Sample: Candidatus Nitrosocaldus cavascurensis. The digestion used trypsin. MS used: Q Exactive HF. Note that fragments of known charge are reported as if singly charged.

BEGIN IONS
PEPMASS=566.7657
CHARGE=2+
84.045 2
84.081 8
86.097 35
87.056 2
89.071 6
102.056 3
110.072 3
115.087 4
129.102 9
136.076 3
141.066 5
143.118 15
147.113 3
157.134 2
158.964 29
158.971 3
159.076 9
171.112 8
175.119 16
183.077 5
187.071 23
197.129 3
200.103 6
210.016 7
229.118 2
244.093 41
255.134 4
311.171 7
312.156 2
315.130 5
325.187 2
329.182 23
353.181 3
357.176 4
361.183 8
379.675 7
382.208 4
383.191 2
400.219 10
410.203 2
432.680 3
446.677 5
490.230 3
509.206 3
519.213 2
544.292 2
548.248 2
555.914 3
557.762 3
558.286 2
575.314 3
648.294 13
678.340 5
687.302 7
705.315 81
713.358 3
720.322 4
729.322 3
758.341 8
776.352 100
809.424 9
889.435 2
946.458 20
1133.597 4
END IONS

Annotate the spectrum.
y1 = 175.12 | y3 = 361.18 | y4 = 490.23 | y6 = 648.29 | y7 = 705.32 | y8 = 776.35 | y9 = 889.44 | y10 = 946.46 | b2 = 187.07 | b3 = 244.09 | b4 = 357.18 | y7-18 = 687.30 | y8-18 = 758.34 | y8-18^2 = 379.68 | b5-18 = 410.20 | a2 = 159.08 | a4 = 329.18 | precursor-18^2 = 557.76 | internal GL-28 = 143.12 | internal GL = 171.11 | immonium E-18 = 84.05 | immonium L/I = 86.10 | immonium E = 102.06

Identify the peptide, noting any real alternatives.
- GEGLAGTGEGER (99%)

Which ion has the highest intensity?
m/z 776.352: y8, the last 8 residues (AGTGEGER), charge 1+.

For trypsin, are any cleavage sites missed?
No.